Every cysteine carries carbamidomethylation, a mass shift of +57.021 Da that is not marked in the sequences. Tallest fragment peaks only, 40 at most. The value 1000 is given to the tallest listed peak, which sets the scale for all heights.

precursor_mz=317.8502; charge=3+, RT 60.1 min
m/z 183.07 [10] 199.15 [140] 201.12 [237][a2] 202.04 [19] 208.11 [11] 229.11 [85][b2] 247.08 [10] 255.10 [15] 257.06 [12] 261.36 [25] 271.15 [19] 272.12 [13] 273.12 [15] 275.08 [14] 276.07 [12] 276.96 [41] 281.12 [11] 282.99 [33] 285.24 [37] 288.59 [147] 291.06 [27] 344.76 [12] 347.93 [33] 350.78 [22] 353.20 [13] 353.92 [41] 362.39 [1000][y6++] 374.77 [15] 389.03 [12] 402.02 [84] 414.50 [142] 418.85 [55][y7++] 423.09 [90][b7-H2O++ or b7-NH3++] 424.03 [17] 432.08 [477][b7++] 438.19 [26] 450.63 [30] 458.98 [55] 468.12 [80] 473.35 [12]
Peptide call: DLLHRINA
Probability correct: 98%
Runners-up: none
Modified residues: none
Chemical formula: C41H70N14O12
Calculated monoisotopic mass: 950.5298 Da
Mass error: -1.0 ppm
Bond coverage: 3 of 7
Protein match: 26S proteasome regulatory subunit rpn501 (rpn501, P0CU17)
Protein positions: 273-280
Protein's organism: Schizosaccharomyces pombe
Precursor neutral mass: 950.529 Da
Stretches of unproven order: L3-N7

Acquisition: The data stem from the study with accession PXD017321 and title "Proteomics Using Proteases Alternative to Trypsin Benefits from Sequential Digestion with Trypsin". organism=Schizosaccharomyces pombe OY26. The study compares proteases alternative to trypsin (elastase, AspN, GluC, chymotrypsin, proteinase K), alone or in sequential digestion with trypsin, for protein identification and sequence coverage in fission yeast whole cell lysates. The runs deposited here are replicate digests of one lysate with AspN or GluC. Recorded for this sample: strain: oy26; material: whole cell lysate; extract: in-gel digest with AspN. Digestion protease: Asp-N. Peptides were fragmented with CID and the spectra were recorded on LTQ Orbitrap Elite. Fragments were measured at unit resolution, so match them within 0.5 m/z.